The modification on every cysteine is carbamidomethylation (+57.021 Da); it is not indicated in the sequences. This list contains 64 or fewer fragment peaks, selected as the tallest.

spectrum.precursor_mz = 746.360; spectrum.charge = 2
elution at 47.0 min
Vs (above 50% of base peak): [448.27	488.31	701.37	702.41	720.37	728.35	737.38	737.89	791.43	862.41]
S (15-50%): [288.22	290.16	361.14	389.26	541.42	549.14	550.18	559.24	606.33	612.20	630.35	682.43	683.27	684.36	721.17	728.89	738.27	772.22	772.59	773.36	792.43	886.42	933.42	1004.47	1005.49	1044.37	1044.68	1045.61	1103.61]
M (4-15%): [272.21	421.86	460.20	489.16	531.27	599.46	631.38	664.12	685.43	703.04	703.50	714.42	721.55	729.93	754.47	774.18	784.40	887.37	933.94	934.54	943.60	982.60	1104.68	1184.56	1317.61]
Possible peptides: {"ASMVVAAAANGTSADR": "confident, 99%"}
Monoisotopic mass: 1490.7147 Da
Matched intensity: 65%
Bonds covered: 11 of 15
Protein match: Actin-related protein 3 (AB1Y20_006633, A0AB34IYB2)
Taxon: Prymnesium parvum
Observed mass: 1490.705 Da
Order taken from the database: A1-V4, A14-D15
Assignments: 272.21 -> b3-H2O or y2-H2O; 290.16 -> y2 or b3; 361.14 -> y3; 389.26 -> b4; 448.27 -> y4; 460.20 -> a5; 488.31 -> b5; 489.16 -> b5 13C; 531.27 -> a6 or y5-H2O; 549.14 -> y5; 550.18 -> y5 13C; 559.24 -> b6; 606.33 -> y6; 630.35 -> b7; 631.38 -> b7 13C; 683.27 -> b8-H2O; 701.37 -> b8; 702.41 -> b8 13C; 720.37 -> y7; 737.38 -> precursor-H2O(2+); 754.47 -> b9-H2O; 791.43 -> y8; 792.43 -> y8 13C; 862.41 -> y9; 886.42 -> b10; 887.37 -> b10 13C; 933.42 -> y10; 943.60 -> b11; 1004.47 -> y11; 1005.49 -> y11 13C; 1103.61 -> y12; 1104.68 -> y12 13C; 1184.56 -> b14-H2O; 1317.61 -> b15

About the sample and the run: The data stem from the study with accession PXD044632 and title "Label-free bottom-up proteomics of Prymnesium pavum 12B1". The origin of the sample is Prymnesium parvum. Sample details: strain: 12B1; material: lyophilized cell pellet; extract: tryptic peptides (urea/SDS lysate). Enzymatic digestion was performed using trypsin. Instrument: Orbitrap Fusion (fragmentation by CID). Fragment m/z values are accurate only to about 0.5.